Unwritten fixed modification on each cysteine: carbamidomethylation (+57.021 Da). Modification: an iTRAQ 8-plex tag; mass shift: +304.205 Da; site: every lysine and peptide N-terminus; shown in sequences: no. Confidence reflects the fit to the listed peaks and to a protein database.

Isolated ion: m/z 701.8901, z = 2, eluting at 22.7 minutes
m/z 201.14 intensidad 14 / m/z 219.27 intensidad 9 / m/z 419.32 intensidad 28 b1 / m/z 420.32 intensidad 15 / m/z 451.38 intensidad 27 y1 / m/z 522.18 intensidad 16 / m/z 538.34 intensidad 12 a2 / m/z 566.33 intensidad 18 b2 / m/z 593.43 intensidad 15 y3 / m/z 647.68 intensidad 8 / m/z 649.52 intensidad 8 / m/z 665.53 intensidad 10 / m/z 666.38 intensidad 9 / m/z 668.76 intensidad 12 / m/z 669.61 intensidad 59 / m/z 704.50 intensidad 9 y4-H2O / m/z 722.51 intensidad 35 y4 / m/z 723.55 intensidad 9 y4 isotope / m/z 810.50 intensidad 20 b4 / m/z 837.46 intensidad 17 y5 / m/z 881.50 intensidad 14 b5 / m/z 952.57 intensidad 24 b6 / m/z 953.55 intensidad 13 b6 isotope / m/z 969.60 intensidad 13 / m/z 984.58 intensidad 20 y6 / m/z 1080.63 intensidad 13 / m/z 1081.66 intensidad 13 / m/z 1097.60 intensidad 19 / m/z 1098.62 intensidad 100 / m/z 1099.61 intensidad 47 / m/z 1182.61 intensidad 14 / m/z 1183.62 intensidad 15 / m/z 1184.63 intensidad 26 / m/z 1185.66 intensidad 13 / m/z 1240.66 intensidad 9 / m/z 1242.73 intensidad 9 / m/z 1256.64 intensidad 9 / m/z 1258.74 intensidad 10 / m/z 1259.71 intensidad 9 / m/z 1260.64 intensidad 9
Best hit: NFDEAAK, probability 99%
Mods: only the fixed ones
Elemental formula: C48[13C]14H99N15[15N]2O19
Theoretical neutral mass: 1401.7714 Da
Bond coverage: 6 of 6
Protein: Cytochrome c oxidase assembly factor 7 (Coa7, A6JYU7)

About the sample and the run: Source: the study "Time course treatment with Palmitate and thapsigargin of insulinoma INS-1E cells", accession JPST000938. In terms of species, the sample is from Rattus rattus. Sample conditions: material: INS-1E insulinoma cells; strain: INS-1E. Proteins were digested with trypsin. Recorded with CID fragmentation (instrument: LTQ Orbitrap Velos). Expect fragment mass errors of up to 0.5 m/z.